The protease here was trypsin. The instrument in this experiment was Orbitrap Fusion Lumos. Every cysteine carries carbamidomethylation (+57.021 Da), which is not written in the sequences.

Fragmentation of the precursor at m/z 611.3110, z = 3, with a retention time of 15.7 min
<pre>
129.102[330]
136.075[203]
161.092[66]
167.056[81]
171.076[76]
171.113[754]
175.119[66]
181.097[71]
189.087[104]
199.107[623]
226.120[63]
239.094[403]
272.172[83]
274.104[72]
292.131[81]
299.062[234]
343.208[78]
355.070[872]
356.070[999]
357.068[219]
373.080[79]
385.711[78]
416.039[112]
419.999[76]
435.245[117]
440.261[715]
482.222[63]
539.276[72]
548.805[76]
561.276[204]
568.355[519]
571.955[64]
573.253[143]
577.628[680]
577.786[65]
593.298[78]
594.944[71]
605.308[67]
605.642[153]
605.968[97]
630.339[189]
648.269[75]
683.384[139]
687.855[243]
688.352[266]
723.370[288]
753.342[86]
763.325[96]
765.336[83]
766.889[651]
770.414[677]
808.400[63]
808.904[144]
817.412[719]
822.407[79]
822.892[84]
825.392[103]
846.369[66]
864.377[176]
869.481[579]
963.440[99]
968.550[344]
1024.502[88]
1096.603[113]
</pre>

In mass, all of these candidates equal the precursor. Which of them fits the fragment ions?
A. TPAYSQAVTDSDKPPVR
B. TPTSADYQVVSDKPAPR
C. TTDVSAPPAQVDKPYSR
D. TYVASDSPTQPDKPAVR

The answer is TPTSADYQVVSDKPAPR, option B.

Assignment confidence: very strong, 99%
Explained peaks: 136.075: imm. Y, 161.092: int TS-CO, 171.076: int TS-H2O, 171.113: a2, 175.119: y1, 181.097: b2-H2O, 189.087: int TS, 199.107: b2, 272.172: y2, 274.104: int SAD, 292.131: int YQ, 343.208: y3, 385.711: y7^2, 435.245: y8^2, 440.261: y4, 548.805: y10^2, 568.355: y5, 573.253: b6, 577.628: y16^3, 605.308: prec-H2O^3, 630.339: y11^2, 683.384: y6, 687.855: y12^2, 688.352: y12^2 iso1, 723.370: y13^2, 766.889: y14^2, 770.414: y7, 808.400: y15-H2O^2, 808.904: y15-NH3^2, 817.412: y15^2, 846.369: b8-H2O, 864.377: b8, 869.481: y8, 963.440: b9, 968.550: y9, 1096.603: y10